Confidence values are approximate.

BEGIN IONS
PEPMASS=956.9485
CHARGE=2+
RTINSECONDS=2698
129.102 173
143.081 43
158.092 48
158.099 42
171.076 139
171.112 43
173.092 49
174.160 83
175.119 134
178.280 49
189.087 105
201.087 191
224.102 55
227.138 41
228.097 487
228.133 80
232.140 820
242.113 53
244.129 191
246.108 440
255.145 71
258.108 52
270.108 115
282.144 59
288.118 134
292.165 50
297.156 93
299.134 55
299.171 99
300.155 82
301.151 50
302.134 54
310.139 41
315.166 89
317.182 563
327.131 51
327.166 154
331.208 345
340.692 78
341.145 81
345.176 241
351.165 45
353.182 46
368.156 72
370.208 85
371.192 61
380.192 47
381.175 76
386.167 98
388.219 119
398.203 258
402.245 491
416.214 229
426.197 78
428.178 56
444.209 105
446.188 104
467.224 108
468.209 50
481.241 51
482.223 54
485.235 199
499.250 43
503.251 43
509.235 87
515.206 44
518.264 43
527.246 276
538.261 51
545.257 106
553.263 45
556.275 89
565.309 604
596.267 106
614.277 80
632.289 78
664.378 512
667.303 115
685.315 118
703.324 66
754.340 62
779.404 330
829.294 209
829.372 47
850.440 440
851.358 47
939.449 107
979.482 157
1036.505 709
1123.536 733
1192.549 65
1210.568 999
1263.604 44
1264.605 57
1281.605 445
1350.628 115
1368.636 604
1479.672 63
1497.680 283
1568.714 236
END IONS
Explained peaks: {"1210.568": "y11+", "1281.605": "y12+ +A", "1368.636": "y13+ +S", "1497.680": "y14+ +E", "1568.714": "y15+ +A", "345.176": "b3+ +SKE", "416.214": "b4+ +A", "545.257": "b5+ +E", "632.289": "b6+ +S", "703.324": "b7+ +A", "553.263": "b11++", "1192.549": "b12+ +S", "129.102": "y1-H2O+", "1263.604": "y12-H2O+", "1264.605": "y12-NH3+", "1350.628": "y13-H2O+", "1479.672": "y14-H2O+", "327.166": "b3-H2O+", "398.203": "b4-H2O+", "527.246": "b5-H2O+", "614.277": "b6-H2O+", "685.315": "b7-H2O+", "317.182": "a3+", "388.219": "a4+", "244.129": "internal-ATA", "270.108": "internal-AES-H2O", "288.118": "internal-AES", "302.134": "internal-TAE"}
Candidates:
1) SKEAESATAETSTTEN[Deamidated]KK | possible

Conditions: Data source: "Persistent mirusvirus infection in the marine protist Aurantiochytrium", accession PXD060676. Sample conditions: organism: Aurantiochytrium limacinum; strain: ATCC MYA-1381. Proteins were subjected to digestion with trypsin. The peptide ions were fragmented by HCD; the mass spectrometer was Orbitrap Fusion Lumos.